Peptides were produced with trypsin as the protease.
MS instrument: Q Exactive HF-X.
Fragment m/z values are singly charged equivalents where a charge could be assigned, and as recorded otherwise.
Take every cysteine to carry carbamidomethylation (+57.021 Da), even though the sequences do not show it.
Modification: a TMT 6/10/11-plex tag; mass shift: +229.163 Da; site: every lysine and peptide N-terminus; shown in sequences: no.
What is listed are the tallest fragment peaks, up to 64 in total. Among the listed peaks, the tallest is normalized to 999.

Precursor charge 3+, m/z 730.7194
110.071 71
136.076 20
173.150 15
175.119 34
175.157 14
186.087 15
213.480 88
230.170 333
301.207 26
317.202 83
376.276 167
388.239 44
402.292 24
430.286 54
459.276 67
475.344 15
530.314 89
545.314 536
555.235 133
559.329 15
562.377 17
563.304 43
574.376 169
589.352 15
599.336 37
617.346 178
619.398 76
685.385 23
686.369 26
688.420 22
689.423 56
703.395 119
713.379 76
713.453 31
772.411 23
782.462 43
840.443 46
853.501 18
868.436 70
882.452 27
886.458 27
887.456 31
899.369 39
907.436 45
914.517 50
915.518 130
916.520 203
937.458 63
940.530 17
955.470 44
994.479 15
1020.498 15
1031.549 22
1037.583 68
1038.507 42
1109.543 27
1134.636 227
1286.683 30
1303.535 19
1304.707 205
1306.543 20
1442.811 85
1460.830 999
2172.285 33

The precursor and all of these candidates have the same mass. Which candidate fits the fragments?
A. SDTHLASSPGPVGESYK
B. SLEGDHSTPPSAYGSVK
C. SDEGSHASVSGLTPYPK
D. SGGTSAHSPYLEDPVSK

B, namely SLEGDHSTPPSAYGSVK.

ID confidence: very high, 99%
Peak assignments: [(376.276, "y1"), (475.344, "y2"), (562.377, "y3"), (619.398, "y4"), (782.462, "y5"), (853.501, "y6"), (940.530, "y7"), (1037.583, "y8"), (1134.636, "y9"), (317.202, "b1"), (430.286, "b2"), (559.329, "b3"), (868.436, "b6"), (955.470, "b7"), (1304.707, "y11-H2O"), (937.458, "b7-H2O"), (1038.507, "b8-H2O"), (402.292, "a2"), (840.443, "a6"), (110.071, "imm. H"), (136.076, "imm. Y"), (230.170, "tag ion")]